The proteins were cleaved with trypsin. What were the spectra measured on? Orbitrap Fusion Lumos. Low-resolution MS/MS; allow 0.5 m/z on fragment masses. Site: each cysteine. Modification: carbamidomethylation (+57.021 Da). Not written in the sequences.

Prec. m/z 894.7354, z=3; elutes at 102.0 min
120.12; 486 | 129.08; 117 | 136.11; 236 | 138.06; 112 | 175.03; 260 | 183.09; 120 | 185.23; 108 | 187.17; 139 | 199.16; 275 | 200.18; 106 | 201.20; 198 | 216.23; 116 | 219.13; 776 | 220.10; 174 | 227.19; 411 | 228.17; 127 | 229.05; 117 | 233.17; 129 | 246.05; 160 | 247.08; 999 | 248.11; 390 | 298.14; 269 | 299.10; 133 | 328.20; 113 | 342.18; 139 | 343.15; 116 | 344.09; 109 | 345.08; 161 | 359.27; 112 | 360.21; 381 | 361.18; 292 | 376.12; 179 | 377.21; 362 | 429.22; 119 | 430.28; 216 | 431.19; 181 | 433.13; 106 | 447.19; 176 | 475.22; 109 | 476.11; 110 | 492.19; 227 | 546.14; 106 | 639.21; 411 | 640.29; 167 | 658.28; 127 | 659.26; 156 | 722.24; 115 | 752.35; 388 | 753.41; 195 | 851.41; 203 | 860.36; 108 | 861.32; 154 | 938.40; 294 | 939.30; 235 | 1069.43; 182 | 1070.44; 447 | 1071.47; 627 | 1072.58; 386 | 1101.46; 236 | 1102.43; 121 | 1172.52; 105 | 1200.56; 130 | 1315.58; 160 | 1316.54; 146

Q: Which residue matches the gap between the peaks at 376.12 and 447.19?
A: Subtraction gives 71.07, which matches the residue mass of alanine (A) (71.04).

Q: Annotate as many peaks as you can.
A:
| m/z | ion |
|---|---|
| 247.08 | b2 |
| 219.13 | a2 |
| 120.12 | imm. F |
| 639.21 | y5 |
| 752.35 | y6 |
| 377.21 | y3 |
| 938.40 | y8 |
| 175.03 | y1 |
| 136.11 | imm. Y |
| 1101.46 | y9 |
| 492.19 | y4 |
| 851.41 | y7 |
| 753.41 | y6 iso1 |
| 1069.43 | b9 |
| 376.12 | b3 |
| 447.19 | b4 |
| 640.29 | y5 iso1 |
| 246.05 | y2 |
| 1102.43 | y9 iso1 |
| 429.22 | b4-H2O |
| 1172.52 | y10 |

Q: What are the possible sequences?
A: FVEAMNDDFNTPEAYSVLFDMAR
P(correct): 99%